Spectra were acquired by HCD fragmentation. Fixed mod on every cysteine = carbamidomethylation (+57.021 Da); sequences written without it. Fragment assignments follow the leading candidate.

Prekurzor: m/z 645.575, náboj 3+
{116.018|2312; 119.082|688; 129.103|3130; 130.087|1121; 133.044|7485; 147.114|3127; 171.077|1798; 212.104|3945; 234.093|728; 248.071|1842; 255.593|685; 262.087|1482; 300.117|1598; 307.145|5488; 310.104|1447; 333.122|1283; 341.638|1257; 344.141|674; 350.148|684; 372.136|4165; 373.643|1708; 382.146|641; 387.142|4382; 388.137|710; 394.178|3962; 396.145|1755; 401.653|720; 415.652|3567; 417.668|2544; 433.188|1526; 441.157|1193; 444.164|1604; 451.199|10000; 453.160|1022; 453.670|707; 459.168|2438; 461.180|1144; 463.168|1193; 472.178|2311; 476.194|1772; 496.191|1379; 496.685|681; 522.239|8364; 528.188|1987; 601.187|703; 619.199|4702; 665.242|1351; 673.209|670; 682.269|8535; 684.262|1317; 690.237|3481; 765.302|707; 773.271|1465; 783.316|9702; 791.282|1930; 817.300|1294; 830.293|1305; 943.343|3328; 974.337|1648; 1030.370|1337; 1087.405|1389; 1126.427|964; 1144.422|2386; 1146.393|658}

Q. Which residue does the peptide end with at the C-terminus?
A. Lysine (K)

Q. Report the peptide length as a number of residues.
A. Number of residues: 18.

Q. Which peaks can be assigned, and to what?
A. 129.103 y1-H2O, 130.087 y1-NH3, 133.044 imm(C(cam)), 147.114 y1, 212.104 b2, 234.093 internal CT-CO, 248.071 internal CS, 262.087 internal CT, 307.145 y2, 333.122 y6-NH3(2+), 341.638 y6(2+), 344.141 a3, 372.136 b3, 394.178 y3, 433.188 y4-H2O, 441.157 b4-H2O, 451.199 y4, 459.168 b4, 463.168 y8-H2O(2+), 472.178 y8(2+), 522.239 y5, 601.187 b5-H2O, 619.199 b5, 665.242 y6-NH3, 673.209 b6-NH3, 682.269 y6, 690.237 b6, 765.302 y7-H2O, 773.271 b7-H2O, 783.316 y7, 791.282 b7, 830.293 b8-H2O, 943.343 y8, 1087.405 y10, 1144.422 y11

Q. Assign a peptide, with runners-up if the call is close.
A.
1. PNCSCATGGSCTCAGSCK (very strong, 99%)

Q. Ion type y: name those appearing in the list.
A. y1, y2, y3, y4, y5, y6, y7, y8, y10 and y11.